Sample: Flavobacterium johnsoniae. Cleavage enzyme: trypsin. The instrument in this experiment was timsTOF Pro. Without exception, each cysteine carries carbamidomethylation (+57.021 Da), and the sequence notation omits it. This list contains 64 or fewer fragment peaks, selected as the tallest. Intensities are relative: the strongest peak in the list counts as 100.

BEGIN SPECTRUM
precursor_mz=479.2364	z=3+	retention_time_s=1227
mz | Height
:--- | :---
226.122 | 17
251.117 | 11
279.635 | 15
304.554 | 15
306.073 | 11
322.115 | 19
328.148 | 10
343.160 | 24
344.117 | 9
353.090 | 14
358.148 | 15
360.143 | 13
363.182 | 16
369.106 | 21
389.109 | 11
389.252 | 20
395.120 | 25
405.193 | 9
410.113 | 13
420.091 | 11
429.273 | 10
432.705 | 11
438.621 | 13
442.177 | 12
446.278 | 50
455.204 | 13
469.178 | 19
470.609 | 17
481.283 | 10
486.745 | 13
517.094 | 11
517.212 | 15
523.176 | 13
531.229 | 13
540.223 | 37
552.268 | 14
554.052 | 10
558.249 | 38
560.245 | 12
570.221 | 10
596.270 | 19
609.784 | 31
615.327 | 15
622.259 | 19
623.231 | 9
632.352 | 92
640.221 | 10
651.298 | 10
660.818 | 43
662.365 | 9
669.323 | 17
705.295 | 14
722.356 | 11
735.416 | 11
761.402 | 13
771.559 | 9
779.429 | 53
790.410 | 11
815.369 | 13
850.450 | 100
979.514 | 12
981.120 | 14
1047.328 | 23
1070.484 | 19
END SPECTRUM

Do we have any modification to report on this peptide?
No modification to report.

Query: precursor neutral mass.
Neutral mass = 3 × (m/z − 1.00728) = 1434.687 Da.

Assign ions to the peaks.
343.160  b3
389.252  y3
405.193  int. AFW
446.278  y4
615.327  y5-NH3
632.352  y5
779.429  y6
850.450  y7
979.514  y8

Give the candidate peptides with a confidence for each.
VENNEAFWGNKK [99%]

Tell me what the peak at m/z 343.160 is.
Peak m/z 343.160 -> b3: the first 3 residues (VEN), charge 1+.

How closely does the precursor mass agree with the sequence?
The calculated m/z is 479.2370, so the error is -1.3 ppm.